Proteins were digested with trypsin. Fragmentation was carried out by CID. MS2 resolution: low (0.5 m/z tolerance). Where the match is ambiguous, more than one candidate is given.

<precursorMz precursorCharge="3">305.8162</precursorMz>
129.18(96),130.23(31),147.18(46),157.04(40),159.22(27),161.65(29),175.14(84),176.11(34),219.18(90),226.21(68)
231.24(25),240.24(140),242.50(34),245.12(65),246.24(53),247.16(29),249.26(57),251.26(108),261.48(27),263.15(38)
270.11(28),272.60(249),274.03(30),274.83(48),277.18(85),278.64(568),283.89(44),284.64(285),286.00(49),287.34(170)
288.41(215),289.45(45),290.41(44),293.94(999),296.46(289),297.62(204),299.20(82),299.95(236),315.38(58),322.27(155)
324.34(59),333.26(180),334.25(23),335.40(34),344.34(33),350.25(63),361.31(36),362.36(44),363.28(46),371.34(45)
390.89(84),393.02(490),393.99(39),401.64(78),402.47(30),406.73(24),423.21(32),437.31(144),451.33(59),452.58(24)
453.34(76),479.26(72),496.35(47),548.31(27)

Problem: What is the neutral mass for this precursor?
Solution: With 1.00728 as the proton mass, (m/z − 1.00728) × 3 = 914.427 Da.

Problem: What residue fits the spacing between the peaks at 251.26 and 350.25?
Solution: The residue matching the gap of 98.99 is valine (V), residue mass 99.07.

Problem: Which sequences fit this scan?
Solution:
- IHVEDM[+15.9949]R, high, 99%

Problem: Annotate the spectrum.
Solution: 299.95 parent-18^3; 333.26 y5^2; 322.27 y2; 437.31 y3; 240.24 b4^2; 251.26 b2; 219.18 y3^2; 175.14 y1; 479.26 b4; 350.25 b3

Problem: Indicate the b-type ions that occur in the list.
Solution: b2, b3 and b4.

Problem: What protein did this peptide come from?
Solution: NAD(P)H oxidase (H2O2-forming) (A0A8W8I9Z0), residues 719 to 725; the same sequence is also encoded elsewhere (other genes: 1).

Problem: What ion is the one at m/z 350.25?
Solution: m/z 350.25 is b3: the first 3 residues (IHV), charge 1+.

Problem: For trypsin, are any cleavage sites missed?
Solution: No, none.